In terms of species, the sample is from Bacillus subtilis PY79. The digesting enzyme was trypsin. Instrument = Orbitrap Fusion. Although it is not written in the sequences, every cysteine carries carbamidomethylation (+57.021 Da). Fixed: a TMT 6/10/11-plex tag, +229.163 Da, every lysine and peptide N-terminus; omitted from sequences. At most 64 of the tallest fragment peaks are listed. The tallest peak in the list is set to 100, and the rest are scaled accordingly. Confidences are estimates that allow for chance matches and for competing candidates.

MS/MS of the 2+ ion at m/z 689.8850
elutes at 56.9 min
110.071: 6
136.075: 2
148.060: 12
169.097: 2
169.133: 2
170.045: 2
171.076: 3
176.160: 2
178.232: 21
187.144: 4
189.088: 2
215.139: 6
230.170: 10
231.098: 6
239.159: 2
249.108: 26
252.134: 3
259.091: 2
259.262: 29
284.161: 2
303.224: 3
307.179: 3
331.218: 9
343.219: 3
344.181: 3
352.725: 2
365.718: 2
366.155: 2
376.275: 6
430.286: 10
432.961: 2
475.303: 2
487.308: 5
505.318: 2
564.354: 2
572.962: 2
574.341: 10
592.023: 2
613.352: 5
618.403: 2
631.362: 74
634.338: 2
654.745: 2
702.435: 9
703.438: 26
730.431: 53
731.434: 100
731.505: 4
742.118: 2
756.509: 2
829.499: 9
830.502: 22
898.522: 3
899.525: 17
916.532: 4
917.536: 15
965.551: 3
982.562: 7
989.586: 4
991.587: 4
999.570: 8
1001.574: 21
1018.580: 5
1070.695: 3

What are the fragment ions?
y1 +E: 148.060
y2 +T: 249.108
b1 +T: 331.218
b2 +V: 430.286
b3 +G: 487.308
b4 +S: 574.341
b5 +G: 631.362
b6 +V: 730.431
b7 +V: 829.499
b8 +S: 916.532
y2-H2O: 231.098
y3-H2O: 344.181
b5-H2O: 613.352
b8-H2O: 898.522
b9-H2O: 999.570
a1: 303.224
a6: 702.435
whole tag: 230.170

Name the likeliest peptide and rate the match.
TVGSGVVSTITE (0.99)

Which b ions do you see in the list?
b1, b2, b3, b4, b5, b6, b7 and b8.

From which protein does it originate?
Elongation factor Tu (tuf, P33166), residues 385 to 396.

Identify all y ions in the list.
y1 and y2.

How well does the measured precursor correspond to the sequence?
The expected m/z is 689.8850, making the error 0.0 ppm.